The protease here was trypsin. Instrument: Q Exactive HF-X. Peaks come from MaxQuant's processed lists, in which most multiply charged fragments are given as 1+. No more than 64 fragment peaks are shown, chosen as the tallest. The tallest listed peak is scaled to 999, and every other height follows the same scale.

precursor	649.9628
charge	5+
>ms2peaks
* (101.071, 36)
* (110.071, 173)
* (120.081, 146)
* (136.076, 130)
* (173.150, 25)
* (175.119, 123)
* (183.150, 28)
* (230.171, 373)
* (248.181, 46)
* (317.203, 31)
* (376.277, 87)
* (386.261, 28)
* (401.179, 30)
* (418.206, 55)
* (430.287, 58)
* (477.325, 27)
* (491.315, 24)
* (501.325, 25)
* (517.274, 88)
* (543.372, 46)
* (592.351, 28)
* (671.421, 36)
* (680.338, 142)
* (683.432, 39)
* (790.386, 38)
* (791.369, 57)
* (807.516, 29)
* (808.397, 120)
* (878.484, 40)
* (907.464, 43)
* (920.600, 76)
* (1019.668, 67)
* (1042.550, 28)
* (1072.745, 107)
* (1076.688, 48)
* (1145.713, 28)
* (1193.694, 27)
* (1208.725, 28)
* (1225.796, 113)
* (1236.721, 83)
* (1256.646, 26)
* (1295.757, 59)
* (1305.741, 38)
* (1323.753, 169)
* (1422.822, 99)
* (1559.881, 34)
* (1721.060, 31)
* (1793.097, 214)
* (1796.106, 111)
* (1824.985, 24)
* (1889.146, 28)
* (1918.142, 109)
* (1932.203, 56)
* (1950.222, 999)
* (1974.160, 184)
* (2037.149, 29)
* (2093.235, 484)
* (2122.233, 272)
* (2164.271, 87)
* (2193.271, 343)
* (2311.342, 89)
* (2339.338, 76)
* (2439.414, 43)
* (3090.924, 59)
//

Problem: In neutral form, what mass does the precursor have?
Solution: 3244.778 Da [(m/z − 1.00728) × 5].

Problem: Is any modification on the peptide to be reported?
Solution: Yes. On the peptide: a TMT 6/10/11-plex tag on the N-terminus, a TMT 6/10/11-plex tag on K3, carbamidomethylation on C7 and a TMT 6/10/11-plex tag on K11.

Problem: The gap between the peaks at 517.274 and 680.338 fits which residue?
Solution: Measured gap 163.064 versus residue mass 163.063: a match to tyrosine (Y).

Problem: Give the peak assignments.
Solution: 175.119 = y1 +R | 418.206 = y3 +NE | 517.274 = y4 +V | 680.338 = y5 +Y | 808.397 = y6 +Q | 907.464 = y7 +V | 807.516 = b3 +(tmt)-YGK(tmt) | 920.600 = b4 +I | 1019.668 = b5 +V | 1076.688 = b6 +G | 1236.721 = b7 +C(cam) | 1323.753 = b8 +S | 1422.822 = b9 +V | 1559.881 = b10 +H | 1974.160 = b12 +K(tmt)G | 2339.338 = b15 +FAF | 401.179 = y3-NH3 | 790.386 = y6-H2O | 791.369 = y6-NH3 | 1305.741 = b8-H2O | 1208.725 = a7 | 1295.757 = a8 | 2311.342 = a15 | 101.071 = immonium Q | 110.071 = immonium H | 120.081 = immonium F | 136.076 = immonium Y | 230.171 = whole tag

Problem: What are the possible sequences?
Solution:
#1 (tmt)-YGK(tmt)IVGC(cam)SVHK(tmt)GFAFVQYVNER - 99%

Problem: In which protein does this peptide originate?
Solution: Heterogeneous nuclear ribonucleoproteins C1/C2 (HNRNPC, P07910), residues 40 to 61.